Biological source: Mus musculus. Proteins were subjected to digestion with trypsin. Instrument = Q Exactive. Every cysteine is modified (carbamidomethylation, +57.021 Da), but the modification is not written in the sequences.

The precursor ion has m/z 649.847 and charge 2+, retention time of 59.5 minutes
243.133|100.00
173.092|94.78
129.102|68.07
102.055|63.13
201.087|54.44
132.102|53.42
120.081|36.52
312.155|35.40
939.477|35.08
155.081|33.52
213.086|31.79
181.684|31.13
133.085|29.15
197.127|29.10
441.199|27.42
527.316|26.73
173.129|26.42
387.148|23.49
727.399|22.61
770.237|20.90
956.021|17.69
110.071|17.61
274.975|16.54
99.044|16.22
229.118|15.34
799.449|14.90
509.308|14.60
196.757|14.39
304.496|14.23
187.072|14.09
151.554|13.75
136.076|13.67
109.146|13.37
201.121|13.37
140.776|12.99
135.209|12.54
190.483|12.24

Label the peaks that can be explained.
102.055: immonium E
132.102: y(1)+
173.092: a(2)+
201.087: b(2)+
243.133: y(2)-H2O+
312.155: int VPD
387.148: b(4)+
441.199: int PDVE
727.399: b(7)+
799.449: y(7)+
939.477: b(9)+

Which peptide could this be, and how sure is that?
AEGEIKVPDVEL
Chance of being right: 99%

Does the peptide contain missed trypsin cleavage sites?
Count: 1. Location: after K6.

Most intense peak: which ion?
The peak at m/z 243.133 comes from y(2)-H2O+, that is, the last 2 residues (EL), charge 1+ after loss of water.

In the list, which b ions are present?
b2, b4, b7 and b9.

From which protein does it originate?
AHNAK nucleoprotein (Ahnak, E9Q616), residues 842 to 853.